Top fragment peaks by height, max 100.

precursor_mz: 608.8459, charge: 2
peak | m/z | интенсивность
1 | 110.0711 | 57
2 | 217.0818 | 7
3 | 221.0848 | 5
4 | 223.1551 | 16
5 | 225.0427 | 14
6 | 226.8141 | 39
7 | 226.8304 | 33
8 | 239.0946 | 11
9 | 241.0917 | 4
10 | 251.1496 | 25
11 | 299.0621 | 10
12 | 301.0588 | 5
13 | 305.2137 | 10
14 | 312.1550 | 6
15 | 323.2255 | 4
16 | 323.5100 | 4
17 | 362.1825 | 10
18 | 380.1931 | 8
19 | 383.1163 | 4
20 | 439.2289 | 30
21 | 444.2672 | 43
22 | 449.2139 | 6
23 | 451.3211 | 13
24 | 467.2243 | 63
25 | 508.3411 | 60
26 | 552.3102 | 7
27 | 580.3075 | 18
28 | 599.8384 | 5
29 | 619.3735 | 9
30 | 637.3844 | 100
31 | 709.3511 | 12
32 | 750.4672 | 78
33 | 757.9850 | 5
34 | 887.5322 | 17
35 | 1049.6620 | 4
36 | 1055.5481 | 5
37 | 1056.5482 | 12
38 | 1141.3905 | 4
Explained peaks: 451.3211 is y1 +K[+304.2071], 508.3411 is y2 +G, 637.3844 is y3 +E, 750.4672 is y4 +L, 887.5322 is y5 +H, 444.2672 is y5++, 217.0818 is b2 +DT, 467.2243 is b4 +LH, 580.3075 is b5 +L, 709.3511 is b6 +E, 619.3735 is y3-H2O, 312.1550 is b3-H2O, 449.2139 is b4-H2O, 439.2289 is a4, 552.3102 is a5, 599.8384 is precursor-H2O++, 223.1551 is internal-LH-CO, 251.1496 is internal-LH, 362.1825 is internal-HLE-H2O, 380.1931 is internal-HLE, 110.0711 is imm(H), 305.2137 is cleaved tag
Peptide: DTLHLEGK[+304.2071] (near certain)
PTMs: a TMTpro tag on K8; Formula: C47[13C]7H90N12[15N]2O17; Intensity explained: 79%; Bond coverage: 6 of 7; Order not shown by the fragments: D1-T2

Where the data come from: Cleavage enzyme: trypsin. The spectra were recorded on Orbitrap Fusion Lumos.